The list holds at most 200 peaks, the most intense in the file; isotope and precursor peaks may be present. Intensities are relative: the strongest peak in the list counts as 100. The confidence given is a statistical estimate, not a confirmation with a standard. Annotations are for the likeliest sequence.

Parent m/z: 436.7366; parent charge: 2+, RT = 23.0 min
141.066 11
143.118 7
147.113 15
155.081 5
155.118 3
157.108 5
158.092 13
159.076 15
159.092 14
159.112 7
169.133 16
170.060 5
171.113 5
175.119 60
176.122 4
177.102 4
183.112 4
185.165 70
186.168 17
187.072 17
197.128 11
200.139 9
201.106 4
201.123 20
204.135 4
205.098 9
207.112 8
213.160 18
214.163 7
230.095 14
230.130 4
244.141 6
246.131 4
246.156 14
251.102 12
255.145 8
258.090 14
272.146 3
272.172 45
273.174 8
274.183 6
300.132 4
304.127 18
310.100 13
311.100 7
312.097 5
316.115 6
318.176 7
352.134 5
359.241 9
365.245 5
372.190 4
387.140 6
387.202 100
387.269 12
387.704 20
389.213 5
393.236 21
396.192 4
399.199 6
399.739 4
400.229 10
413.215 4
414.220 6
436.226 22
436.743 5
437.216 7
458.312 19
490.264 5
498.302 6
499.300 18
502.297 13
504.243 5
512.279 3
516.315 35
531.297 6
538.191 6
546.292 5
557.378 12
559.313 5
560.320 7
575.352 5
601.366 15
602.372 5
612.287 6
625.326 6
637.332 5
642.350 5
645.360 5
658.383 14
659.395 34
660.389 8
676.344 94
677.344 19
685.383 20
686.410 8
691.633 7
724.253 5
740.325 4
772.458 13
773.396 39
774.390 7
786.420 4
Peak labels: 157.108 = y1-H2O; 158.092 = y1-NH3; 169.133 = a2; 175.119 = y1; 176.122 = y1 iso1; 197.128 = b2; 274.183 = y2; 387.202 = y6++; 387.269 = y3; 387.704 = y6++ iso1; 498.302 = y4-H2O; 516.315 = y4; 676.344 = y5; 677.344 = y5 iso1; 773.396 = y6
Top hit: VPC[+57.0215]ELVR
Certainty: 0.99
Other candidates: none
Modifications: carbamidomethylation on C3 | Molecular formula: C37H65N11O11S | Theoretical neutral mass: 871.4586 Da | Mass error: +0.1 ppm | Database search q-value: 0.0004 | Source protein: Insulin-like growth factor-binding protein 2 (IGFBP2, P13384) | Protein positions: 66-72 | Organism: Bos taurus | Neutral mass: 871.459 Da | Order not fixed by the main ion series: none
Likely also present: RVHMTWVQPR (3+), giving 272.172 = y2; 393.236 = b3; 400.229 = y3; 499.300 = y4; 625.326 = b5; 786.420 = y6

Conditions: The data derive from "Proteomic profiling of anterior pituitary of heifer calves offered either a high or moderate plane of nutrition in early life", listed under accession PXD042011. The sample was prepared from Bos taurus. The study asks how an enhanced plane of nutrition in early life affects the anterior pituitary proteome of heifer calves. Calves were fed a high or moderate plane of nutrition from 3 to 21 weeks of age. Anterior pituitary tissue was then harvested for label-free proteomics. The sample: material: anterior pituitary; treatment: high plane of nutrition; time: 21 weeks of age. Cleaved with trypsin. For these measurements the instrument was Q Exactive HF and fragmentation was done by HCD.